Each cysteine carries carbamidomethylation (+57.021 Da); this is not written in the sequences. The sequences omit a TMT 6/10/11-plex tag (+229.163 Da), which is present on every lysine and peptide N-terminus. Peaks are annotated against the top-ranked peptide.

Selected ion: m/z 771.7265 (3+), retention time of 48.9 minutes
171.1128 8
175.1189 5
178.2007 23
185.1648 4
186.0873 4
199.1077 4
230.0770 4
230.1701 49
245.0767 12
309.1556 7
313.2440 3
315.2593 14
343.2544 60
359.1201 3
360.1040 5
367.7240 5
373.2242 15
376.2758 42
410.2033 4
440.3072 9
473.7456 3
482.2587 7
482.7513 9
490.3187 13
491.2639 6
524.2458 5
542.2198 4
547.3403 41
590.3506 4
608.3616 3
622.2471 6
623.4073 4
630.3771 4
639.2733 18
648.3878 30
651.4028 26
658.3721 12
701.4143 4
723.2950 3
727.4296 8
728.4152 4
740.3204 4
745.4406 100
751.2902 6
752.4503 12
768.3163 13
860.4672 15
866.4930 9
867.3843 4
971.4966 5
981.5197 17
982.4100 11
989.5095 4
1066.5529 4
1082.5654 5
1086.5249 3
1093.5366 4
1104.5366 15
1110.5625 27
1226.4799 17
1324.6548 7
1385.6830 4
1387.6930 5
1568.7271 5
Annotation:
376.28  y_1 +K
490.32  y_2 +N
547.34  y_3 +G
648.39  y_4 +T
745.44  y_5 +P
373.22  y_5²⁺
860.47  y_6 +D
989.51  y_7 +E
1104.54  y_8 +D
343.25  b_1 +L
440.31  b_2 +P
651.40  b_4 +PN
752.45  b_5 +T
866.49  b_6 +N
981.52  b_7 +D
1110.56  b_8 +E
1324.65  b_10 +VD
1568.73  b_12 +ED
630.38  y_4-H2O
727.43  y_5-H2O
728.42  y_5-NH3
971.50  y_7-H2O
1086.52  y_8-H2O
1093.54  b_8-NH3
315.26  a_1
623.41  a_4
1082.57  a_8
171.11  int. PT-CO
199.11  int. PT
230.08  int. ND
245.08  int. DE
309.16  int. PPN
359.12  int. NDE
360.10  int. DED
410.20  int. PPNT
524.25  int. PPNTN
542.22  int. PNTND
639.27  int. PPNTND
230.17  intact tag
ID: LPPNTNDEVDEDPTGNK
Match probability: 99%
Other candidates: none
Modified residues: only the fixed ones | Chemical formula: C92[13C]8H159N23[15N]2O37 | Calculated monoisotopic mass: 2312.1538 Da | Precursor error: +1.7 ppm | Matched intensity: 79% | Bond coverage: 15 of 16 | From protein: Splicing factor 3B subunit 3 (Sf3b3, Q921M3) | Organism: Mus musculus | Residues the ladder does not order: P3-N4

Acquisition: Source species: Mus musculus. Experimental condition: run type: fraction series; material: liver; genotype: Hlcs floxed; time: 24 h fasted; tmt mix: eGFP-injected control and iCre-injected Hlcs liver knockout; fraction: 19. Cleaved with trypsin. Acquisition details: instrument Orbitrap Fusion Lumos, fragmentation HCD.